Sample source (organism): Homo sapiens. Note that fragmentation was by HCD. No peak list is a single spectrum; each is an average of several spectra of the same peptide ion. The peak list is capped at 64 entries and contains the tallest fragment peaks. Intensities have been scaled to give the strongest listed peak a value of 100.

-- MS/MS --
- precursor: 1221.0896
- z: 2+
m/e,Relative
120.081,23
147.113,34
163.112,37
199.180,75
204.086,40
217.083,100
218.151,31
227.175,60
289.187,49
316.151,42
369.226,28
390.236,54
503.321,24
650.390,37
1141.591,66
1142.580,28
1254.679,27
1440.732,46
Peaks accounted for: 147.113 [y1 +K], 218.151 [y2 +A], 289.187 [y3 +A], 390.236 [y4 +T], 503.321 [y5 +L], 650.390 [y6 +F], 1141.591 [y10], 1254.679 [y11 +I], 1440.732 [y13 +GE], 227.175 [b2 +LI], 199.180 [a2], 217.083 [int(SE)], 316.151 [int(SEV)], 120.081 [imm. F], 1142.580 [y10 isotope]
Sequence: LISEVDGDGDGEISFQEFLTAAK, probability 0.90
Modified residues: none
Theoretical neutral mass: 2440.1646 Da
Explained intensity: 87%
Backbone bonds with an ion: 10 of 22
Residues the ladder does not order: S3-D10, G11-E12, S14-E17